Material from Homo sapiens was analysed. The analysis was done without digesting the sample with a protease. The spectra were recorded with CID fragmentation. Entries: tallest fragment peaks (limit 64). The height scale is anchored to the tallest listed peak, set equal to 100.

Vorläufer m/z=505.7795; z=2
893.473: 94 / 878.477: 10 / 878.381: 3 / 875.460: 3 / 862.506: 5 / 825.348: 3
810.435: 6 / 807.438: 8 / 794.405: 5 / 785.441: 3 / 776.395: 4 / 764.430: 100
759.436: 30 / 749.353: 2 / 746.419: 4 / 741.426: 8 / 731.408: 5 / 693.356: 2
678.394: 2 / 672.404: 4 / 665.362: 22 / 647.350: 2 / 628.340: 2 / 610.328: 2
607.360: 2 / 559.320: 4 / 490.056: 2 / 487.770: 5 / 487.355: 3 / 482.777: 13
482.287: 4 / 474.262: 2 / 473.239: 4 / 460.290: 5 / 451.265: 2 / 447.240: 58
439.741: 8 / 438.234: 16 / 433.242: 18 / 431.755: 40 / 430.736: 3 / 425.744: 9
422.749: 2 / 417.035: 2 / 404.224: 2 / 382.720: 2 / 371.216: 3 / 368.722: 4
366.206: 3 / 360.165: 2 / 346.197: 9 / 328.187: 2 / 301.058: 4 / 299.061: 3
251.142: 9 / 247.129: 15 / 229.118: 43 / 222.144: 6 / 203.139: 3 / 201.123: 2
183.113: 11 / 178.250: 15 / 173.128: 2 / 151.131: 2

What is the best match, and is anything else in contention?
SILHDVVEV (prob. 99%)

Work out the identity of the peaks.
764.43: b7, 893.47: b8, 447.24: b8++, 229.12: y2-H2O, 665.36: b6, 438.23: b8-H2O++, 247.13: y2, 183.11: b2-H2O, 346.20: y3, 810.44: y7, 746.42: b7-H2O, 875.46: b8-H2O, 382.72: b7++, 201.12: b2, 647.35: b6-H2O, 173.13: a2, 451.27: b4, 328.19: y3-H2O

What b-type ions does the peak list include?
b2, b4, b6, b7 and b8.

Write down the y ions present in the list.
y2, y3 and y7.